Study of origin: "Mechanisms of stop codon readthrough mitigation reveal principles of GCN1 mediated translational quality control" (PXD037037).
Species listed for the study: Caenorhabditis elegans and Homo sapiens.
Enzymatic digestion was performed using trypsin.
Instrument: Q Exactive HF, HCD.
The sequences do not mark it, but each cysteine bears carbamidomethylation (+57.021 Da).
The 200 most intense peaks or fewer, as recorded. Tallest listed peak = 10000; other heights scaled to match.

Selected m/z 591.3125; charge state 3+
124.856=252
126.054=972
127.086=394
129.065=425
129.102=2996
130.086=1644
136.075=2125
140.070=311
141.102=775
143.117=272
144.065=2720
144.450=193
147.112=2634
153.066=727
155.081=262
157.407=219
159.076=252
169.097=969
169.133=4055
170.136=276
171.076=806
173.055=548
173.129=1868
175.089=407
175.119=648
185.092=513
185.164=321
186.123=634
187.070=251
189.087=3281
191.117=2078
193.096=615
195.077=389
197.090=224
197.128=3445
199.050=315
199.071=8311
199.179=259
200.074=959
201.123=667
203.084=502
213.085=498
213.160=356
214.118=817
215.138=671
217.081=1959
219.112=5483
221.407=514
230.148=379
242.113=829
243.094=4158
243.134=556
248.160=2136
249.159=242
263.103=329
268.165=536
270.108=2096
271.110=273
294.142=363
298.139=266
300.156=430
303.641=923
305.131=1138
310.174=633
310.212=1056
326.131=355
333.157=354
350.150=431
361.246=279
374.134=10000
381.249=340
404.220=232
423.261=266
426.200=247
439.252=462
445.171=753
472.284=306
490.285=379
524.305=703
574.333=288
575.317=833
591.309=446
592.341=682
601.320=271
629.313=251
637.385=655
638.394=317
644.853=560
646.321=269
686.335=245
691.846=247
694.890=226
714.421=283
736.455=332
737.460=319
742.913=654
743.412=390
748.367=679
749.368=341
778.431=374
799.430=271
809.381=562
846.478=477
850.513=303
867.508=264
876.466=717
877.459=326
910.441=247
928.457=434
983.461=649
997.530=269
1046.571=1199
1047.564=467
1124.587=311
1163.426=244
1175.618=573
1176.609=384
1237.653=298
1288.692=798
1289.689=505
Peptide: DTAPVLEGLKEEEITK [0.99]
PTMs: none | Mass error: -5.3 ppm | Cleavages seen: 11 of 15 | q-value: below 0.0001 | Organism: Homo sapiens | Precursor neutral mass: 1770.916 Da | Residues whose order the peaks leave open: D1-T2, P4-V5, G8-L9
Annotation: 129.102 = y1-H2O | 130.086 = y1-NH3 | 147.112 = y1 | 189.087 = a2 | 199.071 = b2-H2O | 200.074 = b2-H2O isotope | 217.081 = b2 | 230.148 = y2-H2O | 248.160 = y2 | 268.165 = int(APV) | 270.108 = b3-H2O | 271.110 = b3-H2O isotope | 300.156 = int(LEG) | 310.212 = int(PVL) | 361.246 = y3 | 381.249 = int(APVL) | 439.252 = int(PVLE) | 490.285 = y4 | 601.320 = y5-H2O | 644.853 = y11++ | 742.913 = y13++ | 743.412 = y13++ isotope | 748.367 = y6 | 749.368 = y6 isotope | 778.431 = y14++ | 876.466 = y7 | 1046.571 = y9 | 1175.618 = y10 | 1288.692 = y11 | 1289.689 = y11 isotope